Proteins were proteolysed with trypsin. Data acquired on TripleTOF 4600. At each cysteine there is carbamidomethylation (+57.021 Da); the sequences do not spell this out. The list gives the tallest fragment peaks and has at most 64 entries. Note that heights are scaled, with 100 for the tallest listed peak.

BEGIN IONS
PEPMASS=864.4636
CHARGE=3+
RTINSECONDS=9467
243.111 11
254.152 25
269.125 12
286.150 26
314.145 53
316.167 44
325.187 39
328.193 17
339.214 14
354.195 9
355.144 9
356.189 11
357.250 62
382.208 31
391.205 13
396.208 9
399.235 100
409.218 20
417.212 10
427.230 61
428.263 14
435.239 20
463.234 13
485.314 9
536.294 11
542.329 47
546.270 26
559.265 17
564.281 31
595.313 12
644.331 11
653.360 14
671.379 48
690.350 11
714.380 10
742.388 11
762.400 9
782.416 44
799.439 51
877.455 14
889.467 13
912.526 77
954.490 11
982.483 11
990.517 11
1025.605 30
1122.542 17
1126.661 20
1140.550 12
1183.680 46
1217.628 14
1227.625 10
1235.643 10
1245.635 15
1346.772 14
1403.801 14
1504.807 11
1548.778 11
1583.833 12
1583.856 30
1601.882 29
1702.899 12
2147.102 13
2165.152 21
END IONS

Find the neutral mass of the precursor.
2590.369 Da, which is the difference m/z − 1.00728 multiplied by 3.

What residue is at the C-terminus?
K (lysine).

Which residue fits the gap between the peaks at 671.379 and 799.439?
With a residue mass of 128.059, glutamine (Q) matches the gap of 128.060.

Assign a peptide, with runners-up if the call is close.
AGGAGIPAFFTPTGYGTLIQEGGAPIK
P(correct): 99%

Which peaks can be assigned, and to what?
y3: 357.250
y5: 485.314
y6: 542.329
y7: 671.379
y8: 799.439
y9: 912.526
y10: 1025.605
y11: 1126.661
y12: 1183.680
y15: 1504.807
y16: 1601.882
y17: 1702.899
y21: 2165.152
b5: 314.145
b6: 427.230
b8: 595.313
b9: 742.388
b10: 889.467
b11: 990.517
b14: 1245.635
y7-H2O: 653.360
y8-NH3: 782.416
y16-H2O: 1583.833
y21-H2O: 2147.102
b6-H2O: 409.218
b14-H2O: 1227.625
b17-H2O: 1548.778
a6: 399.235
int(GGAG): 243.111
int(PAF): 316.167

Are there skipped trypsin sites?
None present.

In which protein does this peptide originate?
Succinyl-CoA:3-ketoacid-coenzyme A transferase (oxct1.L, Q6PCE5), residues 157 to 183 (not unique: other genes encoding it, 4).

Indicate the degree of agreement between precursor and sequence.
The theoretical value, m/z 864.4550, yields a relative error of +10.0 ppm.